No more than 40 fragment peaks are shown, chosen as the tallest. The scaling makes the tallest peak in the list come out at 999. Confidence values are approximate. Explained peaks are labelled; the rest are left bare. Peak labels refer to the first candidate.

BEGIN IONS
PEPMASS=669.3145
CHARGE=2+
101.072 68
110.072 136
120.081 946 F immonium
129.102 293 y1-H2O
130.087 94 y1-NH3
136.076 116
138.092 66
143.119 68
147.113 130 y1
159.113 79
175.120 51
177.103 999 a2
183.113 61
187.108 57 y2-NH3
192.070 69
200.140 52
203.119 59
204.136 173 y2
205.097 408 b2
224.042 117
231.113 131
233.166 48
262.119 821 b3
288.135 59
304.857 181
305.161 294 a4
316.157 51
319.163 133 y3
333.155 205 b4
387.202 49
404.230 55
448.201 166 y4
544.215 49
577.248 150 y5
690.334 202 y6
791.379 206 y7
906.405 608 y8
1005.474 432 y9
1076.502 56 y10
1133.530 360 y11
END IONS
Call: GFGAVDTLEEDGK
Assignment confidence: near certain
Other candidates: n/a
Modifications: none; Chemical formula: C57H88N14O23; Theoretical neutral mass: 1336.6147 Da; Precursor error: -0.2 ppm; Explained intensity: 81%; Cleavages seen: 11 of 12; Protein: Aryl-phospho-beta-D-glucosidase BglA (bglA, P42973); Neutral mass: 1336.614 Da; Cleavage: one end was not made by the enzyme

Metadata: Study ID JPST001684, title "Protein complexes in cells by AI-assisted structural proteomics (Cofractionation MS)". organism=Bacillus subtilis subsp. subtilis str. 168. Experimental condition: strain: 168. The peptides come from proteins digested with trypsin. The instrument used was Q Exactive.